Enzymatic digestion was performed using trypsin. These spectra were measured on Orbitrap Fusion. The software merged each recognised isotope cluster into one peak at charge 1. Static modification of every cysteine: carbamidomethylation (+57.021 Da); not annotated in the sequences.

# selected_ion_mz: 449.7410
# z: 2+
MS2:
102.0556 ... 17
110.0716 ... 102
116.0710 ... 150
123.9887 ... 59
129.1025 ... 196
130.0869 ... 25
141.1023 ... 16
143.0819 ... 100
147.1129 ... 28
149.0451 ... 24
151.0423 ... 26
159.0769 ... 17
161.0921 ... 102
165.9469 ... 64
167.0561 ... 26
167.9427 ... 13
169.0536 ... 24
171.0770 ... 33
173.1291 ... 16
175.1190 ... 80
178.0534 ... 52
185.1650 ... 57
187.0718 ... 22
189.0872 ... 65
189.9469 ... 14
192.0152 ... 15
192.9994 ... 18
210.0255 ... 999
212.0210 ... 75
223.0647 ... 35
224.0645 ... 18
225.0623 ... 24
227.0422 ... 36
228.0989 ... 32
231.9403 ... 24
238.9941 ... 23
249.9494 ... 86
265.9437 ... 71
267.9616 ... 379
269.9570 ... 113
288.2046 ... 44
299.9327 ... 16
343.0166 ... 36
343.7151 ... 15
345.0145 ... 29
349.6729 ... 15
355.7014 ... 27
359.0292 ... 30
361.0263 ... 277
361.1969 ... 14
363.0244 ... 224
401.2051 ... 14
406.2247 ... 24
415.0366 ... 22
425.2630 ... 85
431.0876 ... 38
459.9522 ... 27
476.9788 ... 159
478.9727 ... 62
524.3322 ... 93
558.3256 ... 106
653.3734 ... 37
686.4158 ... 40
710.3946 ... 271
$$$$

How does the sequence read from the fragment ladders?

Precursor record: m/z 449.7410 | charge 2+ | neutral mass 897.467 Da.

y ladder as read from the C-terminus, with water plus a proton (19.018) as the base:
y1 175.1190: +156.1012 = R
y2 288.2046: +113.0856 = L/I
y3 425.2630: +137.0584 = H
y4 524.3322: +99.0692 = V
y5 653.3734: +129.0412 = E
y6 710.3946: +57.0212 = G
Beyond the last y ion, up to the whole peptide (MH+): 188.08 = possibly G + M, or S + T (order not shown)

That gives [188.08 Da]GEVHLR; these steps do not settle the rest. L is written for L/I.

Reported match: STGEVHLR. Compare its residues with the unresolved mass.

- ST: calculated 188.080, observed 188.08
Whole peptide: calculated 897.467 Da, measured 897.467.

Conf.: 0.99
Fragment ions: y6 = 710.3946, Imm-H = 110.0716, a2 = 161.0921, y4 = 524.3322, y3 = 425.2630, y1 = 175.1190, b2 = 189.0872, y2 = 288.2046, y5 = 653.3734, b2-H2O = 171.0770, b3-H2O = 228.0989, y6++ = 355.7014, y7++ = 406.2247, Imm-E = 102.0556